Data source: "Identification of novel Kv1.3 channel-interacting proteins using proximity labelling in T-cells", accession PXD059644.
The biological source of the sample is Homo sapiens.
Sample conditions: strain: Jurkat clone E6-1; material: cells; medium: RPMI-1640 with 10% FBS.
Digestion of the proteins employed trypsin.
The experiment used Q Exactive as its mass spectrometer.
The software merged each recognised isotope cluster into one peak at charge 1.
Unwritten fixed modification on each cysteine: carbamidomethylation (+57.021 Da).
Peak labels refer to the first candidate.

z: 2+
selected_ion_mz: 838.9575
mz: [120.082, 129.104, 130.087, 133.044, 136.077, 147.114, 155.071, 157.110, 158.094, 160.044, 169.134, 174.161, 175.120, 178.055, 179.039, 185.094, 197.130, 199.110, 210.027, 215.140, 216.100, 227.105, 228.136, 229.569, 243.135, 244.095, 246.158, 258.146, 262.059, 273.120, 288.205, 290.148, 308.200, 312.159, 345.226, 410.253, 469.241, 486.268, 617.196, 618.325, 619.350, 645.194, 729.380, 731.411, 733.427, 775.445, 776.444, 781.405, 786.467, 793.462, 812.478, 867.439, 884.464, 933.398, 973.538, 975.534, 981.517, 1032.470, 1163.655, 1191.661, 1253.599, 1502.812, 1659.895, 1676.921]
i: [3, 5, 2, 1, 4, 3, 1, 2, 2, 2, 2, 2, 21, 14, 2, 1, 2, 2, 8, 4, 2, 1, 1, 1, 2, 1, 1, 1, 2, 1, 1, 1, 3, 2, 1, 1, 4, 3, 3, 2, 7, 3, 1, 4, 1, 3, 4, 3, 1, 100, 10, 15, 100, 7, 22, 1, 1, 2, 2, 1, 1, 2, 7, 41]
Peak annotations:
y1 +R 175.12
y2 +D 290.15
y4 +PV 486.27
y7 +PPI 793.46
b8 884.46
b9 +P 981.52
b11 +PI 1191.66
b14 +PVD 1502.81
y1-H2O 157.11
y1-NH3 158.09
y2-NH3 273.12
y4-NH3 469.24
y7-H2O 775.45
b8-NH3 867.44
a11 1163.66
precursor 1676.92
int PV-CO 169.13
int PV 197.13
int QS 216.10
int VQ 228.14
int PPI 308.20
int PVD 312.16
int PPIPVD 619.35
Leading candidate: RQGIVQSDPPIPVDR
Match confidence: fairly confident
Modifications: none
Molecular formula: C72H121N23O23
Share of listed intensity explained: 69%
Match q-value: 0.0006
Source protein: ADP-ribosylation factor-binding protein GGA3 (GGA3, Q9NZ52)
Species: Homo sapiens
Precursor neutral mass: 1675.900 Da